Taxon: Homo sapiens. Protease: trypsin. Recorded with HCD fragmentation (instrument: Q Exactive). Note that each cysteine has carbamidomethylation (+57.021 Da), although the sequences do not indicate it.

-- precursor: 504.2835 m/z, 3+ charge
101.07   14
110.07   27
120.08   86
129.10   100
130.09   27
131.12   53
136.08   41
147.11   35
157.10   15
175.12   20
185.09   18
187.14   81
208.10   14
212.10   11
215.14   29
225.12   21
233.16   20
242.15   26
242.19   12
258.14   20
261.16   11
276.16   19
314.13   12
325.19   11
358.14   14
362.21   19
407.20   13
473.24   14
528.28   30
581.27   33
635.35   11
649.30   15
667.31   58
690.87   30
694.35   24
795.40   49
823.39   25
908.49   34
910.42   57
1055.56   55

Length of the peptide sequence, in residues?
Length: 12 residues.

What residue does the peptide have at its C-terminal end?
Lysine [K].

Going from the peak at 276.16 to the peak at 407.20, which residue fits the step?
The spacing of 131.04 matches methionine (M), whose residue mass is 131.04.

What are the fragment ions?
Q immonium at 101.07, F immonium at 120.08, y1-H2O at 129.10, y1-NH3 at 130.09, Y immonium at 136.08, y1 at 147.11, int(TI-CO) at 187.14, int(TI) at 215.14, b2-NH3 at 225.12, int(IF-CO) at 233.16, b2 at 242.15, int(LK) at 242.19, y2-H2O at 258.14, int(IF) at 261.16, y2 at 276.16, b3-H2O at 325.19, int(PME) at 358.14, int(TIF) at 362.21, y3 at 407.20, y8^2 at 528.28, y10^2 at 635.35, y5-H2O at 649.30, y5 at 667.31, y11-NH3^2 at 690.87, y6 at 795.40, y7 at 908.49, y8 at 1055.56

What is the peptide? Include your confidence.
{"LQTIFLKYPMEK": "99%"}

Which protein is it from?
Dysferlin (DYSF, O75923), residues 831 to 842.

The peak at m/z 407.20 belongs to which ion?
The peak at m/z 407.20 is y3: the last 3 residues (MEK), charge 1+.

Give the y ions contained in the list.
y1, y2, y3, y5, y6, y7, y8 and y10.

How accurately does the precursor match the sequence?
The calculated m/z equals 504.2828; accordingly, the error equals +1.4 ppm.